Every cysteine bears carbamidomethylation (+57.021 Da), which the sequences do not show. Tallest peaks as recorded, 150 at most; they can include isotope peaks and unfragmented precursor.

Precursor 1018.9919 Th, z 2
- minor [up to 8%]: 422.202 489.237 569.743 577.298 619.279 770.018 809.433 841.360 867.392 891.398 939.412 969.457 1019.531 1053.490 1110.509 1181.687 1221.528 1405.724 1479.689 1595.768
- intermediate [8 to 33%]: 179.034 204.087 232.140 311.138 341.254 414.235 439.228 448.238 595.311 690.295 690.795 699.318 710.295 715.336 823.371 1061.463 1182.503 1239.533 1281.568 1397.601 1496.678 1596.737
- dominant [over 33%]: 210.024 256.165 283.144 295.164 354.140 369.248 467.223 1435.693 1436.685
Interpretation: LSNVNQMEHGETGVVFYL
P(correct): 0.85
Elemental formula: C90H137N23O29S; Error: +0.9 ppm; Intensity explained: 15%; Bonds covered: 8 of 17; Source protein: Fetuin B (fetub, A0A1S3KK24); Residues: 60-77; Species: Salmo salar; Observed mass: 2035.969 Da
What each peak is:
y2 295.164
b4 414.235
b13-H2O(2+) 690.295
b13-NH3(2+) 690.795
b13(2+) 699.318
b9 1053.490
b10 1110.509
b11-H2O 1221.528
b11 1239.533
b13 1397.601
b14 1496.678
b15 1595.768

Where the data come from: This sample is of Salmo salar origin. Experimental condition: material: blood plasma. Proteins were digested with trypsin. Note that the instrument was Q Exactive.